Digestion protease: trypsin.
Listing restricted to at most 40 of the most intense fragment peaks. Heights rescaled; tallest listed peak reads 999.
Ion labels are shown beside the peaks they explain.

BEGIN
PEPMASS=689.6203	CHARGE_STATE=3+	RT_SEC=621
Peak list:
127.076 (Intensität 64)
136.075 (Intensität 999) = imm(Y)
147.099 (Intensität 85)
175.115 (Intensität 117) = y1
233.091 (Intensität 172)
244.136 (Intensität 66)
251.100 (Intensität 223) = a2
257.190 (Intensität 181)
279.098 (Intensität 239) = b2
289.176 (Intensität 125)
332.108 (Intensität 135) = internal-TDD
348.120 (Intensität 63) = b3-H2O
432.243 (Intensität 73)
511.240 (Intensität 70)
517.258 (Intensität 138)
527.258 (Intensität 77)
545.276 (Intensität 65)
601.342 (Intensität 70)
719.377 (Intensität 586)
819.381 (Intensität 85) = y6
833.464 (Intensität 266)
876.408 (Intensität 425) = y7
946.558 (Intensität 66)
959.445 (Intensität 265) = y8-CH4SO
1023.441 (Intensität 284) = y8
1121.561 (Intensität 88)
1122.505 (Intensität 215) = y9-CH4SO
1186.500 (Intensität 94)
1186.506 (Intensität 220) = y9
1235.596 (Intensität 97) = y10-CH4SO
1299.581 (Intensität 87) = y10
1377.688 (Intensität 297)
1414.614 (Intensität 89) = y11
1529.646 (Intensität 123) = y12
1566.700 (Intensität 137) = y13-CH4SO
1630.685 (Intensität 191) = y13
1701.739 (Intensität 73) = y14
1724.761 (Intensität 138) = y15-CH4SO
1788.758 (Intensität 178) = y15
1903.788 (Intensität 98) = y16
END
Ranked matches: {"YDSATDDLYM(ox)GEEEKER": 0.99}
Modifications: oxidation on M10
Precursor error: -1.5 ppm
Bonds covered: 12 of 16
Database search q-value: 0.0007
Neutral mass: 2065.839 Da
Order not fixed by the main ion series: E12-E16